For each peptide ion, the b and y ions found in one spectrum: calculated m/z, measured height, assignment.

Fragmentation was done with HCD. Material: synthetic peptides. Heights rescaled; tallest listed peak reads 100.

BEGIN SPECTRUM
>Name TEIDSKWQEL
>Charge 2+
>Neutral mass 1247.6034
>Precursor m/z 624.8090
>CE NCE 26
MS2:
132.102|6 (y1)
231.098|100 (b2)
261.145|5 (y2)
344.182|8 (b3)
389.203|2 (y3)
459.209|5 (b4)
494.740|3 (b8²⁺)
509.764|6 (y8²⁺)
546.241|2 (b5)
559.262|7 (b9²⁺)
575.282|4 (y4)
674.336|2 (b6)
703.377|5 (y5)
790.409|17 (y6)
860.415|4 (b7)
905.436|36 (y7)
988.473|9 (b8)
1018.520|49 (y8)
1117.516|4 (b9)
1147.563|2 (y9)
END SPECTRUM

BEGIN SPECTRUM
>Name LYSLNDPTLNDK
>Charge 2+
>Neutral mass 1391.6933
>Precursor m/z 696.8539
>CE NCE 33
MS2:
147.113|7 (y1)
262.140|12 (y2)
277.155|47 (b2)
344.187|2 (y6²⁺)
364.187|28 (b3)
376.183|29 (y3)
489.267|15 (y4)
515.264|1 (y9²⁺)
590.314|6 (y5)
591.314|2 (b5)
640.312|2 (y11²⁺)
687.367|100 (y6)
706.341|3 (b6)
802.394|19 (y7)
803.393|5 (b7)
916.437|34 (y8)
1029.521|13 (y9)
1116.553|53 (y10)
1279.616|5 (y11)
END SPECTRUM

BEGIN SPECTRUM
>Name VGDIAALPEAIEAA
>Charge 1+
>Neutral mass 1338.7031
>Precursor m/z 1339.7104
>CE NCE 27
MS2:
272.124|3 (b3)
385.208|7 (b4)
403.219|1 (y4)
456.245|8 (b5)
474.256|3 (y5)
527.282|40 (b6)
640.366|46 (b7)
700.351|100 (y7)
737.419|2 (b8)
813.435|12 (y8)
866.462|8 (b9)
937.499|15 (b10)
1050.583|9 (b11)
1179.626|6 (b12)
1250.663|3 (b13)
END SPECTRUM